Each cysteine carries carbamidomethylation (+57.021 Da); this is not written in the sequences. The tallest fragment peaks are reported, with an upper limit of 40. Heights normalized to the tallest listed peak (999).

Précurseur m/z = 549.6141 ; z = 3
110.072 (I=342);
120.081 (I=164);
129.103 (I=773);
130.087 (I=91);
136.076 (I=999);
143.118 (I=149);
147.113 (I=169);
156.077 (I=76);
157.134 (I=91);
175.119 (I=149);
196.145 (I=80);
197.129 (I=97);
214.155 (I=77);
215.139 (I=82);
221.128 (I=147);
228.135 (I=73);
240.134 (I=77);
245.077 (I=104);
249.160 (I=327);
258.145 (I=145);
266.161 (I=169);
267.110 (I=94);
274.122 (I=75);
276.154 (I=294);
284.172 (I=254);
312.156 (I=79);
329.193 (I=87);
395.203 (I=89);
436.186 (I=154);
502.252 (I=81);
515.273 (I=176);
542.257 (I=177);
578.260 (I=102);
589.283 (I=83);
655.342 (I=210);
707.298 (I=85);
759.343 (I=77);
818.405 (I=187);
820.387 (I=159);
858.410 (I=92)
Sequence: IKEDLTEYLEEHK 90%
Precursor mass error: +0.3 ppm
Matched intensity: 50%
Backbone bonds with an ion: 5 of 12
Neutral mass: 1645.820 Da
Peptide ends: one end was not made by the enzyme
Order not shown by the fragments: I1-E7
Labelled peaks: immonium H (110.072) | y1-H2O+ (129.103) | y1-NH3+ (130.087) | immonium Y (136.076) | y1+ (147.113) | y2-H2O+ (266.161) | y2+ (284.172) | y3-H2O+ (395.203) | y4+ (542.257) | y5+ (655.342) | y6+ (818.405)

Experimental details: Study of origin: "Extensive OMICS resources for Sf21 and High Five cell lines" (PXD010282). The study covers Spodoptera frugiperda and Trichoplusia ni. Recorded for this sample: strain: Sf21; material: cells; extract: tryptic peptides, high pH reversed-phase prefractionated; method: MaxQuant Andromeda peak list, HCD FTMS. For digestion, trypsin was used. These are deconvoluted peaks, so an ion of higher charge, the precursor included, can appear at its 1+ m/z.